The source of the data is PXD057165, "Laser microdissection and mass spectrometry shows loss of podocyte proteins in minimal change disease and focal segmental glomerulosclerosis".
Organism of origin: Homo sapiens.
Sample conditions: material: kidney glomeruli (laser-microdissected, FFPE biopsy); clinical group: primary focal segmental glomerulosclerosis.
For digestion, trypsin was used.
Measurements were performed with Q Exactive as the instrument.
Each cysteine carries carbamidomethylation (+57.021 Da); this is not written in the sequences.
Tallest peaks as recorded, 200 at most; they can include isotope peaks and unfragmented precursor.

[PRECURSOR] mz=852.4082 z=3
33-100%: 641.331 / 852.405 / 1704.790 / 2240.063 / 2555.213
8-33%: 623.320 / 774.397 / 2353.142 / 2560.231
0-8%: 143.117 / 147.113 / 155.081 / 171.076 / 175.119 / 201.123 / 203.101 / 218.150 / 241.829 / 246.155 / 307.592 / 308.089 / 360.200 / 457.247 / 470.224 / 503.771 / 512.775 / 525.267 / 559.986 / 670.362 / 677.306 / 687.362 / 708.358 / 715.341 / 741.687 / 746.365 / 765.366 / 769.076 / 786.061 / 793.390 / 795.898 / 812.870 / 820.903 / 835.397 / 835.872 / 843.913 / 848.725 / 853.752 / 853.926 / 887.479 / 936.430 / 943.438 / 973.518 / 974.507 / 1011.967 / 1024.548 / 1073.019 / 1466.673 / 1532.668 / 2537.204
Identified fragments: y1 +K (147.113), y2 +A (218.150), y7 (687.362), y8 +S (774.397), y9 +L (887.479), y10 +H (1024.548), y10^2 (512.775), y13^2 +SGL (641.331), y16^2 +TEE (820.903), y22 (2240.063), y23 +L (2353.142), b5 (470.224), y2-NH3 (201.123), y10-H2O^2 (503.771), parent^3 (852.405), parent (2555.213), PG internal (155.081)
Call: SDLPGSDKDTEESGLHLSPTAAEAK (strong)
Modifications: none
Theoretical neutral mass: 2554.2035 Da
Backbone bonds with an ion: 11 of 24
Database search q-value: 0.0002
Organism: Homo sapiens
Measured neutral mass: 2554.203 Da
Order taken from the database: S1-D2, P4-G5, S6-D9, T10-E12, S13-L15, P19-E23